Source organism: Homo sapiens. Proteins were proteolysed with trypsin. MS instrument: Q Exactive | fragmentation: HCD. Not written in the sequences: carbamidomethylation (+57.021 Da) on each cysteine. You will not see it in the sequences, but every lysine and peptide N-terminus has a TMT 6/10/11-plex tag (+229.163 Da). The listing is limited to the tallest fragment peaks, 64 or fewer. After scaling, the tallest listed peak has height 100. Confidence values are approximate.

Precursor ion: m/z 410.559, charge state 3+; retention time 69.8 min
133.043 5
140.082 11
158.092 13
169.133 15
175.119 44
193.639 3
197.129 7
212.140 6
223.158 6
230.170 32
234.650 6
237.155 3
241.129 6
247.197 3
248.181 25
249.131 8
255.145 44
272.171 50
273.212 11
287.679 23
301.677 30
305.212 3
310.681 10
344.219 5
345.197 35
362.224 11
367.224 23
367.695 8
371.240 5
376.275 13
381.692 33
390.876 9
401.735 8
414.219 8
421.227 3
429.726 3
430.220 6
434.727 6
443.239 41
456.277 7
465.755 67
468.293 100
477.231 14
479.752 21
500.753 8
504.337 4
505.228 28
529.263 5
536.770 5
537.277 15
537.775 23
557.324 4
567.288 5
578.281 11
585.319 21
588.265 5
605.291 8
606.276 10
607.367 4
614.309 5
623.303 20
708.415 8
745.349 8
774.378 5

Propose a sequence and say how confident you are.
1. DCTRPVPR - confident, 99%

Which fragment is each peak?
468.29 y4, 272.17 y2, 255.15 y2-NH3, 175.12 y1, 443.24 y7 2+, 345.20 b1, 381.69 b4 2+, 230.17 whole tag, 505.23 b2, 479.75 b6 2+, 169.13 internal-PV-CO, 477.23 a2, 158.09 y1-NH3, 578.28 a3, 606.28 b3, 745.35 b4-NH3, 708.42 y6-NH3, 197.13 internal-PV, 430.22 b5 2+, 234.65 y4 2+, 434.73 y7-NH3 2+, 133.04 Imm-C(cam), 588.27 b3-H2O, 371.24 y3, 607.37 y5-NH3

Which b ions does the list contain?
b1, b2, b3, b4, b5 and b6.

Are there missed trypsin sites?
Count: 0.

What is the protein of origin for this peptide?
A disintegrin and metalloproteinase with thrombospondin motifs 4 (ADAMTS4, O75173), residues 546 to 553.